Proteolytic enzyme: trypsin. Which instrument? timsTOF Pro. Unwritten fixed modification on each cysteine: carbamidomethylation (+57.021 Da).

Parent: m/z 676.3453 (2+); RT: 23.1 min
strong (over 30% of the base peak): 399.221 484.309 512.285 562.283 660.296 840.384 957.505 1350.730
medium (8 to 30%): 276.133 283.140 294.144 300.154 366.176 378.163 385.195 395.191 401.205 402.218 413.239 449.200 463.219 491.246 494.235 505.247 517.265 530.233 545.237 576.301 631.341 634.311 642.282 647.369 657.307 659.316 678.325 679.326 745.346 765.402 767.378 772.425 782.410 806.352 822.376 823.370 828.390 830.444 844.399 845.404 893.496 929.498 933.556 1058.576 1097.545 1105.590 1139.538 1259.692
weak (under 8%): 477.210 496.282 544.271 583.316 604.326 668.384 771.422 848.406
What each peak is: {"294.144": "y2 +QF", "395.191": "y3 +T", "840.384": "y7", "1139.538": "y10 +ADI", "399.221": "b4", "772.425": "b7 +IYP", "957.505": "b9 +GQ", "276.133": "y2-H2O", "378.163": "y3-NH3", "505.247": "y4-H2O", "659.316": "y6-H2O", "660.296": "y6-NH3", "822.376": "y7-H2O", "823.370": "y7-NH3", "283.140": "internal PGQ", "300.154": "internal IAD", "413.239": "internal IADI", "463.219": "internal ADIY"}
Putative IDs:
- VIADIYPGQTQF | 99%
Modified residues: none; Order not fixed by the main ion series: V1-I2, A3-D4, Y6-P7, G8-Q9, Q11-F12